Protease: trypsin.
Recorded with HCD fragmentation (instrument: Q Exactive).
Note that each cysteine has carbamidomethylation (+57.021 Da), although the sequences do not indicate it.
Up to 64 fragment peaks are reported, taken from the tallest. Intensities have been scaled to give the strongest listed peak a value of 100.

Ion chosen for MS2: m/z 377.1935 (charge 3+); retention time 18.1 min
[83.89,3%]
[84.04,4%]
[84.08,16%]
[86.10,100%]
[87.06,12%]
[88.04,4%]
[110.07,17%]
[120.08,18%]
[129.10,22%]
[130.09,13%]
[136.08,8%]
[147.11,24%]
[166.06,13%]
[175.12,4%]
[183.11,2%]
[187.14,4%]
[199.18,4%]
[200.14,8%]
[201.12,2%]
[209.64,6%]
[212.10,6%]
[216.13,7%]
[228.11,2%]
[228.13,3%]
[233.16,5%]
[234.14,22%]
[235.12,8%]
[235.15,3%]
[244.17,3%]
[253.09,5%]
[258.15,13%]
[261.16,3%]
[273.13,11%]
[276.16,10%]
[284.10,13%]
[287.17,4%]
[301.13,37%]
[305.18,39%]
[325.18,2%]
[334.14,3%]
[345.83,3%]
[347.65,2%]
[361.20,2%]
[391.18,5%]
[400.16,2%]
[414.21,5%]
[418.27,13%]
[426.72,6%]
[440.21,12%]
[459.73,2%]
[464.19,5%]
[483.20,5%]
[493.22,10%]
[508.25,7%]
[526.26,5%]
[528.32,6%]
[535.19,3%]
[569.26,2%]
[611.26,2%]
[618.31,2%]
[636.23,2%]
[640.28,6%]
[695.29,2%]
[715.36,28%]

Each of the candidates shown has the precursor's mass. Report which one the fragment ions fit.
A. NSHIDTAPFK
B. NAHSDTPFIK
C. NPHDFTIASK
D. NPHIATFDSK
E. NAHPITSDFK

Pick C, NPHDFTIASK.

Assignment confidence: 0.99
Labelled peaks:
86.10,immonium L/I
305.18,y3
147.11,y1
234.14,y2
129.10,y1-H2O
120.08,immonium F
110.07,immonium H
84.08,immonium K-NH3
418.27,y4
130.09,y1-NH3
87.06,a1
235.12,int(PH)
216.13,y2-H2O
212.10,b2
209.64,y4²⁺
253.09,int(HD)
464.19,b4
287.17,y3-H2O
88.04,immonium D
611.26,b5
400.16,int(HDF)
201.12,y4-NH3²⁺
459.73,y8²⁺
325.18,y6-NH3²⁺
347.65,b6-H2O²⁺